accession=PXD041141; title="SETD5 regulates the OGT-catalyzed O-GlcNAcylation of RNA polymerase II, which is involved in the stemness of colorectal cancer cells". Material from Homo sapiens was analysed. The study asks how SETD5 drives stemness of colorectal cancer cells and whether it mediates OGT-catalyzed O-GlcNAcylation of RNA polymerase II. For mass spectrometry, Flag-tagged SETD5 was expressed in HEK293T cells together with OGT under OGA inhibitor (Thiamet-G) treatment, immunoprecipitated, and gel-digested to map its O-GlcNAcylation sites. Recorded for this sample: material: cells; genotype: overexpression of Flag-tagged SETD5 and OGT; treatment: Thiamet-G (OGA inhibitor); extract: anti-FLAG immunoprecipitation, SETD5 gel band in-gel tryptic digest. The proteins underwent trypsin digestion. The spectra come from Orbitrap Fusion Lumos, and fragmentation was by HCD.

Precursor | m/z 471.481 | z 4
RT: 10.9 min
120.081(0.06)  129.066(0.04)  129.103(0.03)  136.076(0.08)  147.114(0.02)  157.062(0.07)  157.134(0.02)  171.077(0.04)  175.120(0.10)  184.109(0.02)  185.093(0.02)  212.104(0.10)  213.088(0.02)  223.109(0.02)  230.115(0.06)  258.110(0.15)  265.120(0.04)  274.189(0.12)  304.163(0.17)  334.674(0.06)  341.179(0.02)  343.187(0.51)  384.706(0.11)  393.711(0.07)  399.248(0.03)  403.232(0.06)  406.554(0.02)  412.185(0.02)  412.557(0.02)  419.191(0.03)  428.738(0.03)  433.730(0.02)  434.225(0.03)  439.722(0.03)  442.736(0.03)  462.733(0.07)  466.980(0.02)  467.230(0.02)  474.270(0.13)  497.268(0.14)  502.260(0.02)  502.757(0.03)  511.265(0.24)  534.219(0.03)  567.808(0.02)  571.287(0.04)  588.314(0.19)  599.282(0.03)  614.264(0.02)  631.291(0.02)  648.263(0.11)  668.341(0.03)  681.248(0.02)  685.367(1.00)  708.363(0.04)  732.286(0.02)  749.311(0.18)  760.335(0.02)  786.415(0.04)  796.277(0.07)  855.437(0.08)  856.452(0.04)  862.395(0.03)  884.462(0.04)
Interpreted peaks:
175.120,y1
304.163,y2
419.191,y3
534.219,y4
648.263,y5
749.311,y6
862.395,y7
399.248,b3
884.462,b8
442.736,b8^2
511.265,b9^2
341.179,b9^3
567.808,b10^2
412.557,b11^3
732.286,y6-NH3
433.730,b8-H2O^2
434.225,b8-NH3^2
502.260,b9-H2O^2
502.757,b9-NH3^2
466.980,p-H2O^4
467.230,p-NH3^4
Proposed sequence: NRKPSDSVHITNDDER
Estimated confidence: firm, 99%
Elemental formula: C75H123N27O30
Explained intensity: 24%
Bond coverage: 9 of 15
From protein: Structural maintenance of chromosomes flexible hinge domain-containing protein 1 (SMCHD1, A6NHR9)
Location: 289-304
Organism: Homo sapiens
Precursor neutral mass: 1881.895 Da